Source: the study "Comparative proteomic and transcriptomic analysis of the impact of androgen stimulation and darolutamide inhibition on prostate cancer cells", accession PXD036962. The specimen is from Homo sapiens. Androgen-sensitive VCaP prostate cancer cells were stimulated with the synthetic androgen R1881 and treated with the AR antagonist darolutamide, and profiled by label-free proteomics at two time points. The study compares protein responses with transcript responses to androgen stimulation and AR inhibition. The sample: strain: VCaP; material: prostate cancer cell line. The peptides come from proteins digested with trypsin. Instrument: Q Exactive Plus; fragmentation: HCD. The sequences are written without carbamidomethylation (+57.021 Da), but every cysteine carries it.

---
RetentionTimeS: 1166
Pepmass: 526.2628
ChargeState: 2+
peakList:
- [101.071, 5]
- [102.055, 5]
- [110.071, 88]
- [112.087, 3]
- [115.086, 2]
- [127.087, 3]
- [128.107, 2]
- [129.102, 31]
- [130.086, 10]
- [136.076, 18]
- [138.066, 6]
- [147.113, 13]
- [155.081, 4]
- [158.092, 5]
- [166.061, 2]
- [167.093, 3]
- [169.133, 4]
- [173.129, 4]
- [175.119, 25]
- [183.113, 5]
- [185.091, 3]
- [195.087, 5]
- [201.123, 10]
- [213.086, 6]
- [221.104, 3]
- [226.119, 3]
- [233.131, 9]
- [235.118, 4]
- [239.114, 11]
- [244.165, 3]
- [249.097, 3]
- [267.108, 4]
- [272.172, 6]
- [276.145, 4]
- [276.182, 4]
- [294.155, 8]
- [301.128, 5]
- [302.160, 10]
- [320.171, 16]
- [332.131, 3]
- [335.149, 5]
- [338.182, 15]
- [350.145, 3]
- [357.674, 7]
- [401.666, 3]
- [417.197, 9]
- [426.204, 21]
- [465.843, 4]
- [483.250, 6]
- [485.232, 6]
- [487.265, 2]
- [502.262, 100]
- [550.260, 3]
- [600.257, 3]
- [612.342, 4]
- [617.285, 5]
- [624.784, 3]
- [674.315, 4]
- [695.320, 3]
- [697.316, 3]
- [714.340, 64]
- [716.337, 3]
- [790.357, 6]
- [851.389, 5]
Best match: VTHPDPTER
Assignment confidence: high, 99%
Other contenders: none in contention
Mods: none
Error: +1.5 ppm
Explained intensity: 66%
Cleavages seen: 5 of 8
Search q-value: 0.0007
Source protein: Transmembrane protein 79 (TMEM79, Q9BSE2)
Position in protein: 164-172
Organism: Homo sapiens
Order taken from the database: V1-T2, P6-E8
Ion assignments: 102.055 [immonium E], 110.071 [immonium H], 112.087 [immonium R-NH3], 158.092 [y1-NH3], 173.129 [a2], 175.119 [y1], 183.113 [b2-H2O], 185.091 [PD-CO internal], 201.123 [b2], 213.086 [PD internal], 221.104 [TH-H2O internal], 235.118 [HP internal], 239.114 [TH internal], 320.171 [b3-H2O], 338.182 [b3], 350.145 [HPD internal], 357.674 [y6++], 417.197 [y7-H2O++], 426.204 [y7++], 485.232 [y4-NH3], 502.262 [y4], 550.260 [b5], 600.257 [y5-NH3], 617.285 [y5], 697.316 [y6-NH3], 714.340 [y6]